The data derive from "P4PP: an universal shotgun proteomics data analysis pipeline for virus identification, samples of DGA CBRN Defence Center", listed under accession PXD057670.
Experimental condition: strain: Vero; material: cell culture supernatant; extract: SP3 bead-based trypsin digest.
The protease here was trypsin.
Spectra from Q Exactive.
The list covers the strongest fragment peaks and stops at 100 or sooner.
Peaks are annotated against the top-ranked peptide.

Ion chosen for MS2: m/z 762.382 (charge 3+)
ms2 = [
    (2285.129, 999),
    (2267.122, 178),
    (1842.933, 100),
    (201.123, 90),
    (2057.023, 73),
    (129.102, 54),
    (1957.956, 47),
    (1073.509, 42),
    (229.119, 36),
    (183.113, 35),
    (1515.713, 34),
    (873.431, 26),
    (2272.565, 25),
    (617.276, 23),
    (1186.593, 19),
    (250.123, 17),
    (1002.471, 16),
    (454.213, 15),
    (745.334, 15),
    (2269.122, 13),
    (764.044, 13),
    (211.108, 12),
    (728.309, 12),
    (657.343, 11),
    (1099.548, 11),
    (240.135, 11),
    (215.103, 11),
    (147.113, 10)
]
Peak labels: 147.113 (y1), 250.123 (y2), 454.213 (y4), 617.276 (y5), 745.334 (y6), 873.431 (y7), 1002.471 (y8), 1073.509 (y9), 1186.593 (y10), 1842.933 (y16), 1957.956 (y17), 2057.023 (y18), 229.119 (b2), 1099.548 (b10), 129.102 (y1-H2O), 728.309 (y6-NH3), 211.108 (b2-H2O), 201.123 (a2), 2285.129 (p), 657.343 (internal PTKCNL)
Interpretation: EVVDPTKCNLLAEKQYGFCK
Posterior probability: 0.99
Other possibilities: none found
Modified residues: none; Formula: C101H161N25O31S2; Calculated mass: 2284.1232 Da; Precursor neutral mass: 2284.124 Da; Order taken from the database: E1-V2, P5-L10, G17-F18